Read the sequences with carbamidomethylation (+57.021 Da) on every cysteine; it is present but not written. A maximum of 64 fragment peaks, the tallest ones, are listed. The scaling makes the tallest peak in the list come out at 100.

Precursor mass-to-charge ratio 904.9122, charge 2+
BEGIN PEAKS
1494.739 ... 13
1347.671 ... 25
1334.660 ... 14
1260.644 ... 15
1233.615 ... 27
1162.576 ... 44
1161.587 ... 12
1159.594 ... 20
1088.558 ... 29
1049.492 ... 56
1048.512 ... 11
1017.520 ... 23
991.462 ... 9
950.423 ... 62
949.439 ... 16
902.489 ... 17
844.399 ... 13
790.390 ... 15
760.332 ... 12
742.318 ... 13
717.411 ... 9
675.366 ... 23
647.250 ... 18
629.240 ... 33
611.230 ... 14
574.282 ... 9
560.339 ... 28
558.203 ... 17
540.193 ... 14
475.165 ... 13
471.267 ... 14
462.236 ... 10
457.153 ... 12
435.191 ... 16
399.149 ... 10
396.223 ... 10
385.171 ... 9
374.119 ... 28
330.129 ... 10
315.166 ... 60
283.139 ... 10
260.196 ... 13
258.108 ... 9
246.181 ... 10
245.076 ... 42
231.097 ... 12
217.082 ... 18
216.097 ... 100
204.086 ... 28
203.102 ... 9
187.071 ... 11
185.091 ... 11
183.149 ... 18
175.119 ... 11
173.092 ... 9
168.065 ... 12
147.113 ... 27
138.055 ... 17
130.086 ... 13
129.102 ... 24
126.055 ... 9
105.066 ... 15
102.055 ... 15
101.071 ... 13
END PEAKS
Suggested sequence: EDETTALVCDN[+0.9840]GSGLVK
P(correct): 0.99
Mods: deamidation on N11 | Precursor error: -2.6 ppm | Share of listed intensity explained: 53% | Protein: Actin, alpha skeletal muscle (ACTA1, P68133) | Taxon: Homo sapiens | Measured neutral mass: 1807.810 Da | Order not shown by the fragments: E1-D2, G12-L15
Assigned peaks:
147.113	y(1)
246.181	y(2)
560.339	y(6)
675.366	y(7)
790.390	y(8)
950.423	y(9)
1049.492	y(10)
1162.576	y(11)
1233.615	y(12)
1334.660	y(13)
245.076	b(2)
374.119	b(3)
475.165	b(4)
647.250	b(6)
760.332	b(7)
129.102	y(1)-H2O
130.086	y(1)-NH3
457.153	b(4)-H2O
558.203	b(5)-H2O
629.240	b(6)-H2O
742.318	b(7)-H2O
102.055	a(1)
217.082	a(2)
173.092	int TA
185.091	int TT-H2O
203.102	int TT
231.097	int ET
315.166	int GSGL

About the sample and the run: The sample was sourced from Homo sapiens. The method of fragmentation was HCD.